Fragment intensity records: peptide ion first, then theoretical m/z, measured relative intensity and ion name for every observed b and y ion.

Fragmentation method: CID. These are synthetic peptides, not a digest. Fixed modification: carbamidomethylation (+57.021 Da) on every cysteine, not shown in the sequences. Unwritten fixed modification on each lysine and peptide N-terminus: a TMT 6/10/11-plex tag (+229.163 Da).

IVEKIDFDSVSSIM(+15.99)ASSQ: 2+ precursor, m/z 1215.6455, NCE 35
442.323 7 b2
539.213 14 y5
571.365 11 b3
652.297 7 y6
753.434 14 b9²⁺
802.969 25 b10²⁺
826.361 11 y8
846.485 29 b11²⁺
890.001 32 b12²⁺
925.430 7 y9
928.623 21 b4
930.467 7 y15²⁺
946.543 43 b13²⁺
994.988 11 y16²⁺
1012.462 21 y10
1020.060 39 b14²⁺
1041.707 39 b5
1055.579 100 b15²⁺
1099.095 29 b16²⁺
1127.489 7 y11
1142.611 39 b17²⁺
1156.734 100 b6
1274.557 7 y12
1303.803 21 b7
1418.830 79 b8
1505.862 14 b9
1604.930 39 b10
1691.962 14 b11
1778.994 4 b12
1859.926 7 y15
1892.078 14 b13

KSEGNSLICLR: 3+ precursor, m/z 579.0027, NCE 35
175.119 8 y1
288.203 5 y2
294.218 10 b1²⁺
337.705 10 y5²⁺
402.255 42 b3²⁺
430.766 17 b4²⁺
448.234 12 y3
487.787 27 b5²⁺
531.274 98 y9²⁺
561.318 23 y4
587.428 65 b1
644.387 100 b8²⁺
674.402 17 y5
724.403 67 b9²⁺
761.434 17 y6
780.945 42 b10²⁺
803.503 5 b3
860.524 2 b4
875.477 5 y7
932.498 28 y8
1061.541 5 y9
1148.573 12 y10
1174.683 3 b7
1287.767 2 b8

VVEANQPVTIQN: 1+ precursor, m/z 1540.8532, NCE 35
557.350 12 b3
628.387 9 b4
671.372 4 y6
742.430 22 b5
799.431 1 y7
870.488 100 b6
967.541 8 b7
1066.609 43 b8
1167.657 33 b9
1280.741 37 b10
1408.800 45 b11

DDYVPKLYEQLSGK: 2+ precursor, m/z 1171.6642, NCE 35
345.197 5 b1
376.276 4 y1
433.297 7 y2
460.224 40 b2
520.329 12 y3
623.287 32 b3
633.413 7 y4
645.379 1 b7²⁺
722.356 38 b4
726.911 1 b8²⁺
761.472 12 y5
762.464 5 y9²⁺
791.432 4 b9²⁺
810.990 100 y10²⁺
819.409 1 b5
855.461 10 b10²⁺
860.524 16 y11²⁺
890.514 13 y6
912.003 5 b11²⁺
942.056 75 y12²⁺
955.519 4 b12²⁺
984.030 3 b13²⁺
999.569 61 y13²⁺
1053.578 21 y7
1176.667 3 b6
1289.751 10 b7
1452.814 5 b8
1523.920 3 y9
1581.856 7 b9
1620.973 69 y10
1709.915 5 b10
1720.041 5 y11
1822.999 4 b11
1883.104 10 y12
1910.031 1 b12
1967.053 1 b13
1998.131 3 y13

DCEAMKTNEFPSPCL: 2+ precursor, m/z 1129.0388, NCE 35
345.197 7 b1
389.185 5 y3
505.228 4 b2
573.270 5 y5
634.270 4 b3
647.830 2 b7²⁺
704.852 4 b8²⁺
705.307 5 b4
720.339 4 y6
769.373 16 b9²⁺
812.407 4 y12²⁺
836.348 4 b5
842.907 11 b10²⁺
849.381 2 y7
891.434 12 b11²⁺
934.950 23 b12²⁺
956.944 29 y14²⁺
963.424 4 y8
983.476 5 b13²⁺
1063.491 21 b14²⁺
1064.472 100 y9
1193.606 4 b6
1294.654 2 b7
1408.697 4 b8
1421.730 4 y10
1537.739 5 b9
1684.807 12 b10
1868.892 2 b12
1912.880 2 y14

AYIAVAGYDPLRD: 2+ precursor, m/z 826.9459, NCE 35
301.207 4 b1
464.271 13 b2
500.283 100 y4
577.355 13 b3
615.310 2 y5
648.392 19 b4
747.460 29 b5
760.427 38 b12²⁺
778.373 4 y6
835.394 4 y7
875.519 8 b7
906.432 10 y8
1005.500 6 y9
1038.582 8 b8
1076.537 12 y10
1153.609 100 b9
1189.621 4 y11
1352.684 6 y12

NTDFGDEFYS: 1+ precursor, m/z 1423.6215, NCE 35
445.261 3 b2
560.288 41 b3
707.356 12 b4
764.378 6 b5
879.405 100 b6
1008.447 48 b7
1155.516 64 b8
1318.579 78 b9

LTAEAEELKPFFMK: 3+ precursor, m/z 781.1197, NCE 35
343.254 13 b1
376.276 15 y1
444.302 6 b2
449.757 1 y5²⁺
507.316 8 y2
515.339 4 b3
628.385 17 y6²⁺
644.382 16 b4
654.385 12 y3
684.928 32 y7²⁺
715.419 9 b5
722.427 100 b9²⁺
749.449 57 y8²⁺
801.453 5 y4
813.970 6 y9²⁺
844.461 22 b6
849.489 19 y10²⁺
898.506 88 y5
914.010 5 y11²⁺
918.021 6 b12²⁺
949.529 12 y12²⁺
973.504 17 b7
983.542 9 b13²⁺
1000.052 22 y13²⁺
1086.588 11 b8
1255.764 3 y6
1443.846 4 b9

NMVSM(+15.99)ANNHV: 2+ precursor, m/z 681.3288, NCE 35
255.145 8 y2
344.213 4 b1
369.188 5 y3
475.254 9 b2
483.231 4 y4
554.268 9 y5
574.322 21 b3
622.789 100 b9²⁺
661.354 12 b4
701.304 2 y6
788.336 8 y7
808.389 8 b5
879.427 8 b6
887.404 3 y8
993.469 11 b7
1018.444 3 y9
1107.512 26 b8

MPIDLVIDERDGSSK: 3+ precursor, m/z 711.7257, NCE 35
361.211 12 b1
376.276 52 y1
439.748 15 y6²⁺
458.263 1 b2
463.308 4 y2
504.270 100 y7²⁺
550.340 2 y3
561.783 2 y8²⁺
571.348 3 b3
607.361 14 y4
618.325 12 y9²⁺
667.859 4 y10²⁺
686.374 25 b4
722.388 6 y5
724.401 20 y11²⁺
763.908 8 b11²⁺
781.915 2 y12²⁺
792.419 1 b12²⁺
799.459 6 b5
835.935 1 b13²⁺
838.457 2 y13²⁺
878.489 4 y6
879.451 40 b14²⁺
886.983 42 y14²⁺
898.527 6 b6
1007.532 2 y7
1011.611 3 b7
1122.559 1 y8
1126.638 28 b8
1255.681 2 b9

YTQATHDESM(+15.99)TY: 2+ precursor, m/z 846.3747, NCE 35
283.129 2 y2
393.234 7 b1
430.164 5 y3
466.245 7 b6²⁺
494.281 5 b2
517.196 5 y4
523.759 38 b7²⁺
588.280 77 b8²⁺
622.340 52 b3
631.796 53 b9²⁺
646.239 3 y5
650.262 2 y11²⁺
693.377 32 b4
705.314 100 b10²⁺
755.838 65 b11²⁺
761.266 5 y6
794.425 55 b5
898.325 28 y7
931.484 47 b6
999.372 15 y8
1046.510 55 b7
1070.410 8 y9
1175.553 48 b8
1262.585 15 b9
1299.516 5 y11
1409.620 2 b10

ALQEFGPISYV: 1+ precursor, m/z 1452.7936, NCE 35
414.291 5 b2
542.350 30 b3
578.318 2 y5
635.340 2 y6
671.393 74 b4
782.408 2 y7
818.461 90 b5
875.482 86 b6
972.535 16 b7
1039.510 4 y9
1085.619 100 b8
1152.594 3 y10
1172.651 70 b9
1335.715 51 b10

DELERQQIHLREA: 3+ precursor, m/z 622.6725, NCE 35
313.174 6 y5²⁺
345.197 41 b1
375.199 12 y3
436.737 24 b5²⁺
474.240 32 b2
488.283 21 y4
497.775 12 y8²⁺
500.767 12 b6²⁺
564.796 62 b7²⁺
575.826 44 y9²⁺
587.324 74 b3
625.342 6 y5
640.347 3 y10²⁺
689.867 88 b9²⁺
696.889 68 y11²⁺
716.366 50 b4
738.426 35 y6
746.409 29 b10²⁺
761.410 100 y12²⁺
866.484 15 y7
872.468 3 b5
994.543 18 y8

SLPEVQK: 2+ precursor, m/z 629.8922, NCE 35
317.202 33 b1
376.276 16 y1
415.253 4 y5²⁺
430.286 47 b2
471.795 4 y6²⁺
504.334 15 y2
527.339 1 b3
603.403 25 y3
656.382 16 b4
732.445 3 y4
755.450 9 b5
829.498 100 y5
883.509 10 b6
942.582 12 y6